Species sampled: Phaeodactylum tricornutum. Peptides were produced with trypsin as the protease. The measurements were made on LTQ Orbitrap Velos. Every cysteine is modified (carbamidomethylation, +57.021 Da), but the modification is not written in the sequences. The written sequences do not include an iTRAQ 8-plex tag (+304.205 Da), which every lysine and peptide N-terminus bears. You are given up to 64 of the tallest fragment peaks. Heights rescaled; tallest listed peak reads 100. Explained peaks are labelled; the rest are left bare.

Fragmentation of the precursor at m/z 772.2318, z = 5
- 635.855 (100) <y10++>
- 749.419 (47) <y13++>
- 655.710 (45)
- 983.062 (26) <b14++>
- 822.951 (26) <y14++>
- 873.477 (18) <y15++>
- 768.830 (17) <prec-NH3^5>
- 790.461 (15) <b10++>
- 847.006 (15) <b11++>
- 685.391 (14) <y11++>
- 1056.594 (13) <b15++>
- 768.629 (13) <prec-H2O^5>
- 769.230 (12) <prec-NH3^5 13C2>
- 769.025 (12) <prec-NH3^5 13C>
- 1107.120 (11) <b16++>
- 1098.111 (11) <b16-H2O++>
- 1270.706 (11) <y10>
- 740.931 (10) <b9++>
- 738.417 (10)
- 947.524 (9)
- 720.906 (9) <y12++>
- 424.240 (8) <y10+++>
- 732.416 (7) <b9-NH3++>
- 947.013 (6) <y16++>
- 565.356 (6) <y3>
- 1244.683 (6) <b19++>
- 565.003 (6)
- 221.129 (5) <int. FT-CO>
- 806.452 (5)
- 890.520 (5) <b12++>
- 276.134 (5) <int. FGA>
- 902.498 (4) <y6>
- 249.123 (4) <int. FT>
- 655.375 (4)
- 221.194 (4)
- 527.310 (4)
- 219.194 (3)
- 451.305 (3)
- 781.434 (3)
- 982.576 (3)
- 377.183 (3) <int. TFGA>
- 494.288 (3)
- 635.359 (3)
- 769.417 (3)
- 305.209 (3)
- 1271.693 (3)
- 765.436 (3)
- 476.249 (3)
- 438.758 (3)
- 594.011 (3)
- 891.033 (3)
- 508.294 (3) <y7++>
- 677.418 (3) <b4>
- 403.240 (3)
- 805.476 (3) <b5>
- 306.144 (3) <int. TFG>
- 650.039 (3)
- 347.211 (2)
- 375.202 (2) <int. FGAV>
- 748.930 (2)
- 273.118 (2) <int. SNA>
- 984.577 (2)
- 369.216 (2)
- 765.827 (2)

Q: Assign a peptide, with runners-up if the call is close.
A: TTGLQAGDKVLSNAFTFGAVPSAIEHAGGK
Probability: 99%
Alternative assignments: none close

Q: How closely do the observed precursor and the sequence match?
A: Since the calculated m/z is 772.2323, the error works out to -0.6 ppm.

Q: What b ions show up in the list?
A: b4, b5, b9, b10, b11, b12, b14, b15, b16 and b19.